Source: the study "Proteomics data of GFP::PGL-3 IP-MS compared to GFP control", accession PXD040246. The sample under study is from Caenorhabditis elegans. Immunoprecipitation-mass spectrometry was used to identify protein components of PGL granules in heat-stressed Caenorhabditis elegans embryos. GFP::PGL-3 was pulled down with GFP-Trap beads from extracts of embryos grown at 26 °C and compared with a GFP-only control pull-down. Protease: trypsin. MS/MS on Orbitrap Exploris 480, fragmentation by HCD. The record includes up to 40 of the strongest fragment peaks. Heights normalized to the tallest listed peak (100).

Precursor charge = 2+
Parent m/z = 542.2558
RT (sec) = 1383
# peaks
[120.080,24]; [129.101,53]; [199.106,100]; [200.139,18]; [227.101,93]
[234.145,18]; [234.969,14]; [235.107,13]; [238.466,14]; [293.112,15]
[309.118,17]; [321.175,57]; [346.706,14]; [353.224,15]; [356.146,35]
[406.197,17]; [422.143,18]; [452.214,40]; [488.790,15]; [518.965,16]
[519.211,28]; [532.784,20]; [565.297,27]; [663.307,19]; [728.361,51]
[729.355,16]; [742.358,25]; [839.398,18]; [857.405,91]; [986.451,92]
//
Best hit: PEEYIMSSK, 0.99
Monoisotopic mass: 1082.4954 Da | Mass error: +1.5 ppm | Intensity explained: 74% | Order taken from the database: S8-K9
Fragment assignments:
mz,ion
199.106,a2
227.101,b2
986.451,y8
857.405,y7
321.175,y3
129.101,y1-H2O
728.361,y6
452.214,y4
356.146,b3
519.211,b4
565.297,y5
839.398,y7-H2O
234.145,y2
406.197,internal EYI
293.112,internal EY